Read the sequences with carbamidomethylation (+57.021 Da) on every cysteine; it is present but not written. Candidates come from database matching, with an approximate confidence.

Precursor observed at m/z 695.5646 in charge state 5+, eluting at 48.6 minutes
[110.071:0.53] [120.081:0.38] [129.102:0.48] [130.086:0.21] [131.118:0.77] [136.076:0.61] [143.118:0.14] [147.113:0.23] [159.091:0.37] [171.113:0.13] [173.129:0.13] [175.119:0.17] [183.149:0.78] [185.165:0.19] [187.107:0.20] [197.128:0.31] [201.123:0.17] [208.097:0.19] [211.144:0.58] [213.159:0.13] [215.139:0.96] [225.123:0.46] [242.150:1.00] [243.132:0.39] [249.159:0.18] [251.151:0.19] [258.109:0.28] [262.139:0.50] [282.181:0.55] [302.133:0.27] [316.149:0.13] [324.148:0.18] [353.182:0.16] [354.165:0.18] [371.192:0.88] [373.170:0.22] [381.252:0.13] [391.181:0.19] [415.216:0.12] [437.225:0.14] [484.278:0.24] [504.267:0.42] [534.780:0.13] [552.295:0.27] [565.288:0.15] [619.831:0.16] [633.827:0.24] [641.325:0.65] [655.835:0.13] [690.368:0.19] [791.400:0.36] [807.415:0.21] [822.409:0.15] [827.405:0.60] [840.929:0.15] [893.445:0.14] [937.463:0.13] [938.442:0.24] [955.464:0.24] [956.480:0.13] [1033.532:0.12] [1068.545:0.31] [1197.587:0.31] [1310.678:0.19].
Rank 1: LQELPLAVQKEHEAYLSDVIELQWHLEDK (fairly confident, 90%)
Mass error: -0.4 ppm
Intensity explained: 77%
Bond coverage: 13 of 28
Stretches of unproven order: L1-Q2, P5-V19
Fragment assignments:
* 147.113 = y1
* 262.139 = y2
* 391.181 = y3
* 504.267 = y4
* 641.325 = y5
* 827.405 = y6
* 955.464 = y7
* 1068.545 = y8
* 534.780 = y8++
* 1197.587 = y9
* 1310.678 = y10
* 655.835 = y10++
* 242.150 = b2
* 371.192 = b3
* 484.278 = b4
* 129.102 = y1-H2O
* 130.086 = y1-NH3
* 373.170 = y3-H2O
* 938.442 = y7-NH3
* 225.123 = b2-NH3
* 353.182 = b3-H2O
* 354.165 = b3-NH3
* 143.118 = AV-CO internal
* 171.113 = AV internal
* 173.129 = LS-CO internal
* 183.149 = LP-CO internal
* 185.165 = VI-CO internal
* 201.123 = LS internal
* 211.144 = LP internal
* 213.159 = VI internal
* 215.139 = EL-CO internal
* 243.132 = EL internal
* 251.151 = HL internal
* 258.109 = QE internal
* 282.181 = PLA internal
* 302.133 = SDV internal
* 316.149 = LSD internal
* 324.148 = WH internal
* 381.252 = PLAV internal
* 415.216 = LSDV internal
* 565.288 = LQWH internal
* 110.071 = imm(H)
* 136.076 = imm(Y)
* 159.091 = imm(W)

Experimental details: Experimental condition: run type: standard. The experiment used HCD for fragmentation. The sample consists of synthetic peptides.